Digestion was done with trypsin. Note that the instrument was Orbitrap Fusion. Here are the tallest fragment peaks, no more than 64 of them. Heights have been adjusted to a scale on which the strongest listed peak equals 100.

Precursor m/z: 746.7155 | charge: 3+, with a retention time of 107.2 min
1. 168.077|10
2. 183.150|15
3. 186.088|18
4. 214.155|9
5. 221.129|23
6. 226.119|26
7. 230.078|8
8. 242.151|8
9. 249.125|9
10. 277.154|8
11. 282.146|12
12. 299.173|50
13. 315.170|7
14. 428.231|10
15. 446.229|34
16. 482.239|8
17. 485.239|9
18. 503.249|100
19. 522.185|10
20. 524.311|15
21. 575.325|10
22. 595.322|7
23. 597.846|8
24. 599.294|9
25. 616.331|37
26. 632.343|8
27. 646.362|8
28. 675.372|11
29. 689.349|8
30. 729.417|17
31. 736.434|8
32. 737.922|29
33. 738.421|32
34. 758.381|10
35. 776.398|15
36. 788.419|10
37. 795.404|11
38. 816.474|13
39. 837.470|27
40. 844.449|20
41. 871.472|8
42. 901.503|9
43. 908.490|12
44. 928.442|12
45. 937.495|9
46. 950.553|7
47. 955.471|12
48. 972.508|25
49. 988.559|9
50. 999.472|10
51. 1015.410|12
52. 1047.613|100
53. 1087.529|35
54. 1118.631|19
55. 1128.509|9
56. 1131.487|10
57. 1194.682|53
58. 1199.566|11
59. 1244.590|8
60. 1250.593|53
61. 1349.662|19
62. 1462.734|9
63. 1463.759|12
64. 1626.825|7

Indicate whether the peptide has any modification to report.
None to report.

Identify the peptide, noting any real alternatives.
1) GSVAGGAIYLVYDQDLLGPSDK, probability 99%

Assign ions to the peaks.
AGG internal (186.088), b3-H2O (226.119), GAI internal (242.151), IY internal (277.154), GGAI internal (299.173), b4 (315.170), y4 (446.229), b7-H2O (482.239), y5-H2O (485.239), y5 (503.249), YDQD internal (522.185), b8-H2O (595.322), y6 (616.331), y7 (729.417), b9-H2O (758.381), b9 (776.398), y8 (844.449), b10-H2O (871.472), y9-NH3 (955.471), y9 (972.508), b11 (988.559), y10 (1087.529), y11 (1250.593), y12 (1349.662), y13 (1462.734)

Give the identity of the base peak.
m/z 503.249 is identified as y5, representing the last 5 residues (GPSDK), charge 1+.

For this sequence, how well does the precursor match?
The calculated m/z is 746.7145, so the error is +1.4 ppm.

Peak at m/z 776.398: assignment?
m/z 776.398 is identified as b9, representing the first 9 residues (GSVAGGAIY), charge 1+.